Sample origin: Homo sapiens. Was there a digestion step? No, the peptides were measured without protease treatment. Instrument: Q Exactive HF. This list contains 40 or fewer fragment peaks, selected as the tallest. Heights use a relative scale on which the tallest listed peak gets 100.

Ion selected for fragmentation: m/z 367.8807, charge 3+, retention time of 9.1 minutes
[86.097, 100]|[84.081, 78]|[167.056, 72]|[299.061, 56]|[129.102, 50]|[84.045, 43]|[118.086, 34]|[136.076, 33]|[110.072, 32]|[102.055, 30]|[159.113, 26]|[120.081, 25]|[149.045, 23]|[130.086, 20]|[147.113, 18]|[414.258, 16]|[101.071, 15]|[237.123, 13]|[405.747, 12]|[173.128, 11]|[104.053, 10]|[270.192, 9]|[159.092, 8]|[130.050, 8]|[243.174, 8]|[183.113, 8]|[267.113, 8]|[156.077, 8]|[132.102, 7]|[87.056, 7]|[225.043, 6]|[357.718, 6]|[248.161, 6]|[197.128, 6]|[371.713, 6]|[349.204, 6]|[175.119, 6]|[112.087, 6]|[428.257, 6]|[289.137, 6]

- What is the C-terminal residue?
  Valine, symbol V.

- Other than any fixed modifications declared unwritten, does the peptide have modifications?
  No modifications to list.

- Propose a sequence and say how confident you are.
  RIKSQELEV
Conf.: 95%

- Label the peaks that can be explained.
  y1 +V 118.086, b2 +RI 270.192, b6 2+ 371.713, b7 2+ +L 428.257, imm. E-H2O 84.045, imm. K-NH3 84.081, imm. L/I 86.097, imm. Q 101.071, imm. E 102.055, imm. R-NH3 112.087